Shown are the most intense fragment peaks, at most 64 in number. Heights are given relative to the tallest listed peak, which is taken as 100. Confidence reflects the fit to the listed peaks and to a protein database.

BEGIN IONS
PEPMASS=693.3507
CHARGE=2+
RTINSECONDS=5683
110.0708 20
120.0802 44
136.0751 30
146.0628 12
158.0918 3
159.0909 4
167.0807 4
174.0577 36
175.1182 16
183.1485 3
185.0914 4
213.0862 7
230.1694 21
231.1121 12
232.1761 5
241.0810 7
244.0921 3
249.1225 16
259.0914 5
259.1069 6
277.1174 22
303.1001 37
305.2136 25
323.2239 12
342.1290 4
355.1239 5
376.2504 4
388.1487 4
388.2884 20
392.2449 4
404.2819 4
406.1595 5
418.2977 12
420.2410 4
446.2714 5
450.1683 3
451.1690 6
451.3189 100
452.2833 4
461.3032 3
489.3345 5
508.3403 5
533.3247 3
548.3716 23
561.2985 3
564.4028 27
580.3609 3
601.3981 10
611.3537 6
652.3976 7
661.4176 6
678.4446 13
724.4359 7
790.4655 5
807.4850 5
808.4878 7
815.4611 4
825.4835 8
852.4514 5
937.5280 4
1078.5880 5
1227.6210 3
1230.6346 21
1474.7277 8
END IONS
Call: [+42.0106]-MEFEENLK[+304.2071] - 0.99
Modified residues: acetylation on the N-terminus and a TMTpro tag on K8; Precursor error: -0.0 ppm; Backbone bonds with an ion: 7 of 7; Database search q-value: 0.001; Species: Mus musculus; Precursor neutral mass: 1384.687 Da
Explained peaks: 120.0802 [F immonium] | 146.0628 [a1] | 174.0577 [b1] | 303.1001 [b2] | 305.2136 [cleaved tag] | 388.1487 [int. EFE-H2O] | 406.1595 [int. EFE] | 450.1683 [b3] | 451.3189 [y1] | 564.4028 [y2] | 661.4176 [y3-NH3] | 678.4446 [y3] | 790.4655 [y4-NH3] | 807.4850 [y4]

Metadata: Origin (species): Mus musculus. The enzyme used for digestion was trypsin. Which instrument? Orbitrap Fusion Lumos.